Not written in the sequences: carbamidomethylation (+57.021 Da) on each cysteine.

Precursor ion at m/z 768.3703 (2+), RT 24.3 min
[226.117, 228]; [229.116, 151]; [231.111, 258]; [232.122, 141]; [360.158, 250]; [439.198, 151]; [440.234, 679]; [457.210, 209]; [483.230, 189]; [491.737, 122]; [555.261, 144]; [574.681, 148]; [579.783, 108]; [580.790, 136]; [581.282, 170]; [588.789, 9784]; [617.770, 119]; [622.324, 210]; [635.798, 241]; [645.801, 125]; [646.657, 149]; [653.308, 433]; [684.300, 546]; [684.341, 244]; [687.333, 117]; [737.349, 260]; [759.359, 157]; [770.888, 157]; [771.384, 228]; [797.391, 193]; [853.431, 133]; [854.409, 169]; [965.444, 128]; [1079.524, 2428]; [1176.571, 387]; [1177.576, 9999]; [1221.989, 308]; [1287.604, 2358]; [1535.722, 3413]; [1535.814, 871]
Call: MVEPPQGLEDAGHR, 99%
Chemical formula: C64H102N20O22S | Monoisotopic mass: 1534.7198 Da | Backbone bonds with an ion: 9 of 13 | Protein: Multicopper oxidase PcoA (CCNA_01015, A0A0H3C598) | Location: 406-419 | Protein's organism: Caulobacter vibrioides | Precursor neutral mass: 1534.726 Da
Interpreted peaks: 226.117 internal PQ, 229.116 internal VE, 360.158 b3, 439.198 b4-H2O, 440.234 y4, 457.210 b4, 491.737 y9^2+, 555.261 y5, 579.783 y11-H2O^2+, 588.789 y11^2+, 653.308 y12^2+, 684.300 y6, 759.359 precursor-H2O^2+, 797.391 y7, 854.409 y8, 965.444 y9-NH3, 1079.524 y10, 1176.571 y11, 1287.604 y12-H2O, 1535.722 precursor

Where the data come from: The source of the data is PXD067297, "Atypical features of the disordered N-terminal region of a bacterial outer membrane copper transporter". The sample derives from Caulobacter vibrioides NA1000. Conditions of this sample: strain: NA1000; medium: PYE. The digesting enzyme was trypsin. MS/MS acquired on timsTOF Pro.